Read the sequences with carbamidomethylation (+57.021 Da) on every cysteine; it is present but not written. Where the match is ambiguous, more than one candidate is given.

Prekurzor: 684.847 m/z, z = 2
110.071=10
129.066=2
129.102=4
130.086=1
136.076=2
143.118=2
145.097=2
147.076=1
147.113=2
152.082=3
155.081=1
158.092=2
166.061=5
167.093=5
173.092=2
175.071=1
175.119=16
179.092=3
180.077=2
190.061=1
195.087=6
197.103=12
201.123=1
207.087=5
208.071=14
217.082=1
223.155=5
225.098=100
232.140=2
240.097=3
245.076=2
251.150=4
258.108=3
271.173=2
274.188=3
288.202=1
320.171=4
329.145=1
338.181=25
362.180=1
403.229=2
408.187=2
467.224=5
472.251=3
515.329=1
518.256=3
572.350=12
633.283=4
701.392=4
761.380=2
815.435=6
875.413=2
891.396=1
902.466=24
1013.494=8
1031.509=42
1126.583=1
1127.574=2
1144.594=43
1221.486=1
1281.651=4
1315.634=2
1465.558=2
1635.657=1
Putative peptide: SHIESNEGGGLLR
Confidence in the match: very high
Modifications: none | Monoisotopic mass: 1367.6793 Da | Share of listed intensity explained: 77% | Observed mass: 1367.679 Da
Assigned peaks: 225.10 = b2 | 1144.59 = y11 | 1031.51 = y10 | 338.18 = b3 | 902.47 = y9 | 175.12 = y1 | 197.10 = a2 | 572.35 = y6 | 110.07 = H immonium | 1013.49 = y10-H2O | 815.44 = y8 | 207.09 = b2-H2O | 467.22 = b4 | 223.16 = int. HI-CO | 1281.65 = y12 | 320.17 = b3-H2O | 701.39 = y7 | 251.15 = int. HI | 271.17 = y2-NH3 | 158.09 = y1-NH3 | 1127.57 = y11-NH3 | 1126.58 = y11-H2O | 515.33 = y5 | 288.20 = y2 | 217.08 = int. ES

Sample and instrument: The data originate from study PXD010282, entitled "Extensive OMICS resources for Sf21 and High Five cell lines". Species listed for the study: Spodoptera frugiperda and Trichoplusia ni. Experimental condition: strain: Sf21; material: cells; extract: tryptic peptides, high pH reversed-phase prefractionated; method: MaxQuant Andromeda peak list, HCD FTMS. Digestion: trypsin. Multiply charged fragments may be listed at their singly charged m/z, since the data were charge-deconvoluted.